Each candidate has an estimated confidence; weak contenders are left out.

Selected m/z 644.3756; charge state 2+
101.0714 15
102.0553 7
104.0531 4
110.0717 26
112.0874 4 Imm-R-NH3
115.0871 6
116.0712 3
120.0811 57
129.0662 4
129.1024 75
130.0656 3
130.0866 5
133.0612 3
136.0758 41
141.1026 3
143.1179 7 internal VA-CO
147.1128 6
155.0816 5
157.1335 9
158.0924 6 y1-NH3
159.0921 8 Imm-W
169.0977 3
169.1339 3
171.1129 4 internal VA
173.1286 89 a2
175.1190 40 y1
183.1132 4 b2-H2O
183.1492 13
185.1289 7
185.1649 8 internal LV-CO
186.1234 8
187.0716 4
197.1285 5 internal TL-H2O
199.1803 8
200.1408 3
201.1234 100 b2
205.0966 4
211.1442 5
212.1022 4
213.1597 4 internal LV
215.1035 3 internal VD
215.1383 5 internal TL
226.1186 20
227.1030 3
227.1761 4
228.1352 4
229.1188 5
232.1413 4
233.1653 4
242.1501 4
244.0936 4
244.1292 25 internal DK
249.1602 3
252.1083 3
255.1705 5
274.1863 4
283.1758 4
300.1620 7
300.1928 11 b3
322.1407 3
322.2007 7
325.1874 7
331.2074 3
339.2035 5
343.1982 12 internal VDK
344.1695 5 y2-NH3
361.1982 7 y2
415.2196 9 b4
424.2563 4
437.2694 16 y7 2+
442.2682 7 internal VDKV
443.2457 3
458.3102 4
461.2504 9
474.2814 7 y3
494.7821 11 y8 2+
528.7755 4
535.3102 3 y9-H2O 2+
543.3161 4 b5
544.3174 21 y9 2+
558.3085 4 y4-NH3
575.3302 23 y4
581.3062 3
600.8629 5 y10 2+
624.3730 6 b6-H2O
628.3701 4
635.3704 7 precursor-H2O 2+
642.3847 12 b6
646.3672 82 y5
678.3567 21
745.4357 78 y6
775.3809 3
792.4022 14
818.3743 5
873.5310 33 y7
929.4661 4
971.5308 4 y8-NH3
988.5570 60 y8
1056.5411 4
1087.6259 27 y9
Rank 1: SLVDKVATLWR
Conf.: 0.99
PTMs: none
Calculated mass: 1286.7347 Da
Order not fixed by the main ion series: none

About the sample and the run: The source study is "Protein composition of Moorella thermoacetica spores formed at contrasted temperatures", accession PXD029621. Taxon: Moorella thermoacetica ATCC 39073. Sample conditions: strain: ATCC 39073; material: spores; treatment: sporulation at 55 °C; medium: meat liver agar; extract: total spore protein extract. Digestion protease: trypsin. Fragmentation was carried out by HCD, with Exactive Plus as the instrument.